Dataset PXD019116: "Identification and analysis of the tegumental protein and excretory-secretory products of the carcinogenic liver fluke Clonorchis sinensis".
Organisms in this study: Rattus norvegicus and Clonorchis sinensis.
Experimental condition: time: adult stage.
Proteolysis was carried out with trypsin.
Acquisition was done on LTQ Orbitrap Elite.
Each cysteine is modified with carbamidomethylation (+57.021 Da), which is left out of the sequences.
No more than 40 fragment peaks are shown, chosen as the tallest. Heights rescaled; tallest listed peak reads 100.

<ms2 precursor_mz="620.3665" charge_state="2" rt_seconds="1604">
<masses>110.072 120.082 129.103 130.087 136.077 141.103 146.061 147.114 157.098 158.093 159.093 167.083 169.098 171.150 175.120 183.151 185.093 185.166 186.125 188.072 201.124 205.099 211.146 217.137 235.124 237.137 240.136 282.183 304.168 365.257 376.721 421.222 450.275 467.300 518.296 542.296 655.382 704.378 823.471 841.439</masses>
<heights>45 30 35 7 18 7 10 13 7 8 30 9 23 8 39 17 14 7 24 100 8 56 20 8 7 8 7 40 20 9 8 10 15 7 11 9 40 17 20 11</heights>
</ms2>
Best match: STGKPLAPAIVW
Reliability: 0.90
Elemental formula: C59H94N14O15
Precursor error: +13.0 ppm
Explained intensity: 30%
Cleavages seen: 5 of 11
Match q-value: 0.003
Observed mass: 1238.718 Da
Cleavage: one end was not made by the enzyme
Stretches of unproven order: S1-A7
Identified fragments: 159.093 = Imm-W; 205.099 = y1; 240.136 = int(APA); 282.183 = int(PLA); 304.168 = y2; 376.721 = b8++; 450.275 = int(PLAPA); 655.382 = b7; 823.471 = b9